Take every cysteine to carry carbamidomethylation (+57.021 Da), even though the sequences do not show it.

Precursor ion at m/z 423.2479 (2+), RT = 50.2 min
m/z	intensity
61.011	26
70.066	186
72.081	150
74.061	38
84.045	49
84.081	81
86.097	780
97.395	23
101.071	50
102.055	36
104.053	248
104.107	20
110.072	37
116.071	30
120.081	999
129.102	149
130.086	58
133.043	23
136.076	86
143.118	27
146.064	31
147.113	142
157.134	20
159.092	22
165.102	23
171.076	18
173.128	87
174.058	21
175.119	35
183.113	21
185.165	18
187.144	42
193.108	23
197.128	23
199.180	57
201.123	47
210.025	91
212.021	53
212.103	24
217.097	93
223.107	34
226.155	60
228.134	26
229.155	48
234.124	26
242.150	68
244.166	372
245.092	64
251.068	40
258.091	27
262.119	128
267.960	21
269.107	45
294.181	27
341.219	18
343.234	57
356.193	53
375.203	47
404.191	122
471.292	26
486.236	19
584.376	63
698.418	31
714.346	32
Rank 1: FNLQVPK
Match confidence: 50%
Other candidates: FNIQVPK 50%
Peak identities (top candidate): imm. F (120.081); imm. L/I (86.097); y2 (244.166); imm. P (70.066); imm. V (72.081); y1-H2O (129.102); y1 (147.113); b2 (262.119); imm. K-NH3 (84.081); internal LQ (242.150); b2-NH3 (245.092); y5 (584.376); y2-H2O (226.155); y1-NH3 (130.086); y3 (343.234); internal NLQ (356.193); imm. Q (101.071); imm. Q-NH3 (84.045); b3 (375.203); y6 (698.418); internal NL (228.134); y4 (471.292); a2 (234.124); internal VP (197.128); b4-NH3 (486.236); internal LQV (341.219)

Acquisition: Peptides were produced with trypsin as the protease. The instrument was Q Exactive, and the fragmentation method was HCD.